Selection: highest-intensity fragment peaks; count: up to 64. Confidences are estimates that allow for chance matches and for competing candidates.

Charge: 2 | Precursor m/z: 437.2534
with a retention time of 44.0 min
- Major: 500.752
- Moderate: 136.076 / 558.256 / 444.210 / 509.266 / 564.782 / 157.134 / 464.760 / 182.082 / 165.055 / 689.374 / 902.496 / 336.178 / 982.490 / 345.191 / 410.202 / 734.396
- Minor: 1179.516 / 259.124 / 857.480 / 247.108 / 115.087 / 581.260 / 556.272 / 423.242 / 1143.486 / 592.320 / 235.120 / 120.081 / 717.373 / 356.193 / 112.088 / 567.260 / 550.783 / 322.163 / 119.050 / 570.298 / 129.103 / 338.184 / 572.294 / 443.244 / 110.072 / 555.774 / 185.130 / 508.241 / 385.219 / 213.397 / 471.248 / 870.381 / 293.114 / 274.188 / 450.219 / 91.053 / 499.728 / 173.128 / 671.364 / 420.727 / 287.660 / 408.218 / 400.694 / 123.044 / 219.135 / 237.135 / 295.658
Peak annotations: 157.134 = a2; 689.374 = y6; 345.191 = y6++; 592.320 = y5; 356.193 = y3; 338.184 = y3-H2O; 110.072 = H immonium; 185.130 = b2; 671.364 = y6-H2O; 287.660 = y5-H2O++; 219.135 = y2
Plausible peptides:
- ALPHVHTV: 0.90
Formula: C40H64N12O10 | Calculated mass: 872.4868 Da | Matched intensity: 12% | Bond coverage: 4 of 7 | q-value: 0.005 | Protein: Tripeptidyl-peptidase 1 (TPP1, O14773) | Protein positions: 316-323 | Taxon: Homo sapiens | Neutral mass: 872.492 Da | Stretches of unproven order: A1-L2, H4-V5, T7-V8

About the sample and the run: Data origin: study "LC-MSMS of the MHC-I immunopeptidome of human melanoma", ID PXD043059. The sample comes from Homo sapiens. Data were acquired on peptides that had not been treated with a protease. The instrument was orbitrap.